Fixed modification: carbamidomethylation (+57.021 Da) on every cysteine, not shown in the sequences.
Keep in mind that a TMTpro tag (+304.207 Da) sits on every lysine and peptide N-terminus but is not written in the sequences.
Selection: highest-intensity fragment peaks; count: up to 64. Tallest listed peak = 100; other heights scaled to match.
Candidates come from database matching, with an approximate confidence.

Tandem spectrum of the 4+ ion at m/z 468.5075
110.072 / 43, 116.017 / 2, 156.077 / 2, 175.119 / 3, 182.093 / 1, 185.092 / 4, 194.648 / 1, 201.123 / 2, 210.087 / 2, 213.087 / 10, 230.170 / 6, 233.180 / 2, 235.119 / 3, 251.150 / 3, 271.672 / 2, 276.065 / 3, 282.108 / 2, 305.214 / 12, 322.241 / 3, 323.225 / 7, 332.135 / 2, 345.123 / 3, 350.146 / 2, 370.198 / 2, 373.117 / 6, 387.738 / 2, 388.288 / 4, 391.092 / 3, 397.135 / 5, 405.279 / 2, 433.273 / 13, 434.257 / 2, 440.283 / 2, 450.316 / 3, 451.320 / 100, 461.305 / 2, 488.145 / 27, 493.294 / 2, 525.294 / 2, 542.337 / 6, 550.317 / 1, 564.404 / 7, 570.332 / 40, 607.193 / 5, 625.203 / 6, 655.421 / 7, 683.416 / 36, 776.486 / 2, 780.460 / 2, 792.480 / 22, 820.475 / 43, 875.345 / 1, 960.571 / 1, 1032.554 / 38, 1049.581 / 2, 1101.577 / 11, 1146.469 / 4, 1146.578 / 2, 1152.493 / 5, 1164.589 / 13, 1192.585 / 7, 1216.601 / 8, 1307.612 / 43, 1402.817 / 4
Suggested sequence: QHIHPDCDIK
How sure: confident, 99%
PTMs: only the fixed ones; Molecular formula: C69[13C]14H133N19[15N]4O23S; Precursor mass error: -0.4 ppm; Intensity explained: 80%; Bond coverage: 8 of 9; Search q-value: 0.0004; Protein match: Acyl-coenzyme A thioesterase 9, mitochondrial isoform X1 (ACOT9, A0A9F2R537); Protein's organism: Python bivittatus; Observed mass: 1870.001 Da; Residues the ladder does not order: P5-D6
Assignments:
ion	m/z
y1	451.320
y2	564.404
b1	433.273
b2	570.332
b3	683.416
b4	820.475
b6	1032.554
b7	1192.585
b8	1307.612
a1	405.279
a2	542.337
a3	655.421
a4	792.480
a7	1164.589
internal PD-CO	185.092
internal PD	213.087
internal HP	235.119
internal HI	251.150
internal DC	276.065
internal HPD	350.146
internal PDC	373.117
internal DCD	391.092
internal PDCD	488.145
Imm-H	110.072
whole tag	305.214

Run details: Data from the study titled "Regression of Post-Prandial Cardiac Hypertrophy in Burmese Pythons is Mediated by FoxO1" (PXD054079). The biological source of the sample is Python bivittatus. The proteins underwent trypsin digestion. Instrument for these spectra: Q Exactive HF-X. Fragment m/z values are singly charged equivalents where a charge could be assigned, and as recorded otherwise.